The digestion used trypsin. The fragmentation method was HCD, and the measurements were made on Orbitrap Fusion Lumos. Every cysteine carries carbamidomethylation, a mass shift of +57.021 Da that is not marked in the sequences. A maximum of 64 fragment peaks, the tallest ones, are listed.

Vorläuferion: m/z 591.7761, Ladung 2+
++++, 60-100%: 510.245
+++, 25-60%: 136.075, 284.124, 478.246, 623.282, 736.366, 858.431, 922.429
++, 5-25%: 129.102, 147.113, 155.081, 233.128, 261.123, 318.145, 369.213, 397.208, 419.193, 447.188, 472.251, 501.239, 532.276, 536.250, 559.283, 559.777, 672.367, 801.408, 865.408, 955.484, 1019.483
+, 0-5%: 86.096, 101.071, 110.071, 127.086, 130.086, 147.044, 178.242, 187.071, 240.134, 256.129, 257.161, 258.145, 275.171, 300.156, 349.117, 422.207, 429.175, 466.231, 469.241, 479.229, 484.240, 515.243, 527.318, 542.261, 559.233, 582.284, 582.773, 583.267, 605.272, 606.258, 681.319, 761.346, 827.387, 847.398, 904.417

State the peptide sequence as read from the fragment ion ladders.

The precursor's neutral mass is 1181.538 Da, given m/z 591.7761 and charge 2+.

y series read C-terminus first; origin at water plus a proton (19.018):
y1 147.113: +128.095 = K
y2 275.171: +128.058 = Q
y3 422.207: +147.036 = M(+15.99)
y4 479.229: +57.022 = G
y5 536.250: +57.021 = G
y6 623.282: +87.032 = S
y7 736.366: +113.084 = L/I
y8 865.408: +129.042 = E
y9 922.429: +57.021 = G
y10 1019.483: +97.054 = P
Gap from the last y ion to MH+: 163.06 = Y

From a start of one proton (1.007), the b ions read from the N-terminal end:
b2 261.123: +260.116 = maybe L/I + M(+15.99), or P + Y; order not shown
b3 318.145: +57.022 = G
b4 447.188: +129.043 = E
b ion 761.346: +314.158 = maybe K + W; order not shown
Delta mass, final b ion to full peptide (MH+ minus water): 403.19 = an unread stretch

We match the spectrum to YPGEISGGM[+15.9949]QK, calculated mass 1181.539 Da. Note that the steps do not separate L from I.

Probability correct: 0.99
Marked peaks:
imm(L/I): 86.10
imm(Q): 101.07
internal PG-CO: 127.09
y1-H2O+: 129.10
y1-NH3+: 130.09
imm(Y): 136.08
y1+: 147.11
internal PG: 155.08
internal GE: 187.07
a2+: 233.13
y2-H2O+: 257.16
y2-NH3+: 258.15
b2+: 261.12
y2+: 275.17
internal PGE: 284.12
internal GEI: 300.16
b3+: 318.15
internal SGGM[+15.9949]: 349.12
internal PGEI: 397.21
a4+: 419.19
y3+: 422.21
b4-H2O+: 429.18
b4+: 447.19
y5-CH4SO+: 472.25
y10-CH4SO++: 478.25
y4+: 479.23
internal PGEIS: 484.24
y10-H2O++: 501.24
y10++: 510.25
y5+: 536.25
b5-H2O+: 542.26
y6-CH4SO+: 559.28
precursor-CH4SO++: 559.78
precursor-H2O++: 582.77
precursor-NH3++: 583.27
y6-H2O+: 605.27
y6-NH3+: 606.26
y6+: 623.28
y7-CH4SO+: 672.37
y7+: 736.37
b8+: 761.35
y8-CH4SO+: 801.41
y8-H2O+: 847.40
y9-CH4SO+: 858.43
y8+: 865.41
y9-H2O+: 904.42
y9+: 922.43
y10-CH4SO+: 955.48
y10+: 1019.48